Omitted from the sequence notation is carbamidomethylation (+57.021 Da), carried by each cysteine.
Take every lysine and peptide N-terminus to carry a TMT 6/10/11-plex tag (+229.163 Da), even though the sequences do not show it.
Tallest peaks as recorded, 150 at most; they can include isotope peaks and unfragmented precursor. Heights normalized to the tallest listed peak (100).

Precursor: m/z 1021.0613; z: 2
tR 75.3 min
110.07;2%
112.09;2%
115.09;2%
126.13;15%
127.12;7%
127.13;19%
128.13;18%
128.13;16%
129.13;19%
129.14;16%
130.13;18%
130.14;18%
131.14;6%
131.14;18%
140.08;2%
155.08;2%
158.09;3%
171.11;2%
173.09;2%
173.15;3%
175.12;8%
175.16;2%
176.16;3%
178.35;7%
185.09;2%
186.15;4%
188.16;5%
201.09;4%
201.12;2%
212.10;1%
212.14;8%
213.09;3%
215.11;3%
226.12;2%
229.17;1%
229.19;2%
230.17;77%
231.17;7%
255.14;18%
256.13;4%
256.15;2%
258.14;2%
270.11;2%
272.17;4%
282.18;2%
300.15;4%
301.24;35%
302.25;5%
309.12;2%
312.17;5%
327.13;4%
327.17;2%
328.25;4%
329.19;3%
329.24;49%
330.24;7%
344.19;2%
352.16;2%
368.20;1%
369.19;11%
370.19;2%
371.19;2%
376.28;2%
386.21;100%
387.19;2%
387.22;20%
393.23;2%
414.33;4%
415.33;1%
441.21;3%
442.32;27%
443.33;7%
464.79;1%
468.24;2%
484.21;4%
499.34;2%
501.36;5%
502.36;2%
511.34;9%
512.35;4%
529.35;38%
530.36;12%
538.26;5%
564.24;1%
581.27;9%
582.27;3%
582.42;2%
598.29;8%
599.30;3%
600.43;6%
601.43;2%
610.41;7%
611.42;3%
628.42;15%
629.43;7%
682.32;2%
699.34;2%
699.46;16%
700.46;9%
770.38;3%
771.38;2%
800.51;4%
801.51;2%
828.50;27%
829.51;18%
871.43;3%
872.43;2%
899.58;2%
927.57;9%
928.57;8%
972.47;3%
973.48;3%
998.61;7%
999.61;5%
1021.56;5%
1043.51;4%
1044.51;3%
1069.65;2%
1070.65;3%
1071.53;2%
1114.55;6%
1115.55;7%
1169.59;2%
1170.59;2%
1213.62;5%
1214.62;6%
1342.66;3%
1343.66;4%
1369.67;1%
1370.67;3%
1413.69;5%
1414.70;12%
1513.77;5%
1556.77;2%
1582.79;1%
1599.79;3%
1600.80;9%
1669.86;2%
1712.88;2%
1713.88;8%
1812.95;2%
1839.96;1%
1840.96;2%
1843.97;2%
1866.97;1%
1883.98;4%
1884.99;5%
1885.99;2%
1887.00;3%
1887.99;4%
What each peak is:
175.12 → y1
272.17 → y2
329.19 → y3
386.21 → y4
598.29 → y6
699.34 → y7
770.38 → y8
871.43 → y9
972.47 → y10
1043.51 → y11
1114.55 → y12
1213.62 → y13
1342.66 → y14
1413.69 → y15
1599.79 → y17
1712.88 → y18
329.24 → b1
442.32 → b2
529.35 → b3
628.42 → b4
699.46 → b5
828.50 → b6
927.57 → b7
998.61 → b8
1069.65 → b9
158.09 → y1-NH3
255.14 → y2-NH3
312.17 → y3-NH3
368.20 → y4-H2O
369.19 → y4-NH3
484.21 → y5-NH3
581.27 → y6-NH3
682.32 → y7-NH3
511.34 → b3-H2O
610.41 → b4-H2O
301.24 → a1
414.33 → a2
501.36 → a3
600.43 → a4
800.51 → a6
899.58 → a7
155.08 → GP internal
171.11 → VA internal
173.09 → AT internal
185.09 → PD-CO internal
201.09 → AE internal
201.12 → LS internal
212.10 → GGP internal
213.09 → PD internal
258.14 → SVA internal
270.11 → PDG internal
300.15 → VAE internal
327.13 → PDGG internal
371.19 → AEVA internal
387.19 → SVAE internal
112.09 → immonium R-NH3
230.17 → tag ion
126.13 → reporter
127.12 → reporter
127.13 → reporter
128.13 → reporter
128.13 → reporter
129.13 → reporter
129.14 → reporter
130.13 → reporter
130.14 → reporter
131.14 → reporter
131.14 → reporter
231.17 → tag ion isotope
256.15 → y2-NH3 isotope
302.25 → a1 isotope
330.24 → b1 isotope
370.19 → y4-NH3 isotope
387.22 → y4 isotope
415.33 → a2 isotope
443.33 → b2 isotope
502.36 → a3 isotope
512.35 → b3-H2O isotope
530.36 → b3 isotope
582.27 → y6-NH3 isotope
599.30 → y6 isotope
601.43 → a4 isotope
611.42 → b4-H2O isotope
629.43 → b4 isotope
700.46 → b5 isotope
771.38 → y8 isotope
801.51 → a6 isotope
829.51 → b6 isotope
872.43 → y9 isotope
928.57 → b7 isotope
973.48 → y10 isotope
999.61 → b8 isotope
1044.51 → y11 isotope
1070.65 → b9 isotope
1115.55 → y12 isotope
1214.62 → y13 isotope
Hits:
  VLSVAEVAATTATPDGGPR (0.99)
PTMs: only the fixed ones | Calculated mass: 2040.1054 Da | Precursor mass error: +1.3 ppm | Matched intensity: 85% | Protein match: N-alpha-acetyltransferase 30 (NAA30, Q147X3) | Position in protein: 105-123 | Protein's organism: Homo sapiens | Stretches of unproven order: P14-D15

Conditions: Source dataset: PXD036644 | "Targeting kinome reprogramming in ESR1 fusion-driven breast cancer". Organisms in this study: Homo sapiens and Mus musculus. Cryo-pulverized tumors lysed in 8M urea, LysC/trypsin digested, TMT11 labelled, high-pH RP fractionated (96 to 25 fractions); Fe-NTA phosphopeptide enrichment; Easy-nLC 1200 with Orbitrap Fusion Lumos, HCD. Sample details: material: patient-derived xenograft tumor; clinical group: ER-positive breast cancer; fraction: 04. Digest: trypsin. The data were collected using HCD fragmentation.